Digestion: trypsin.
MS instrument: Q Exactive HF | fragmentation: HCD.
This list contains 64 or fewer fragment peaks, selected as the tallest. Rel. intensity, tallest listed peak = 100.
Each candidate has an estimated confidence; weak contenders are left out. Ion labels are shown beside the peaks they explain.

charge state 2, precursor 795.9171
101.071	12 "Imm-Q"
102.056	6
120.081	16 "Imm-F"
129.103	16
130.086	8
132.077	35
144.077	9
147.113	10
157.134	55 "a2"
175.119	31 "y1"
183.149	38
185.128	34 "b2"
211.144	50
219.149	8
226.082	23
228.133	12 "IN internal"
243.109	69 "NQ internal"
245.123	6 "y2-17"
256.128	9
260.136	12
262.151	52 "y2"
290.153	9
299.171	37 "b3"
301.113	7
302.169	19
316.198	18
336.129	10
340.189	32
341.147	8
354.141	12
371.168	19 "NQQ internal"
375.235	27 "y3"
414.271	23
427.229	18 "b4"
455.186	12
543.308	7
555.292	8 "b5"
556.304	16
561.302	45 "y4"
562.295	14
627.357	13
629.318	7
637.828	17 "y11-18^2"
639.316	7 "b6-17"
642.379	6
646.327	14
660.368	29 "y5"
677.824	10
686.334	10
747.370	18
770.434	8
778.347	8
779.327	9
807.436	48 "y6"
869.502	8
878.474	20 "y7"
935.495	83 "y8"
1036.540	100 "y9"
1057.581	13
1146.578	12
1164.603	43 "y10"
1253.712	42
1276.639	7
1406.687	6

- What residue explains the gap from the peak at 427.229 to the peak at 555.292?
  A gap of 128.063 fits glutamine (Q), residue mass 128.059.

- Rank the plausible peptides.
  {"AINQQTGAFVE(cam)ISR": 0.90}

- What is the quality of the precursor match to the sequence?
  Since the calculated m/z is 795.9154, the error works out to +2.2 ppm.

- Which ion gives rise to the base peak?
  The ion y9 accounts for m/z 1036.540: the last 9 residues (TGAFVEISR), charge 1+.

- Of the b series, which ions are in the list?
  b2, b3, b4 and b5.

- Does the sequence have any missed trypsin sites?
  Count: 0.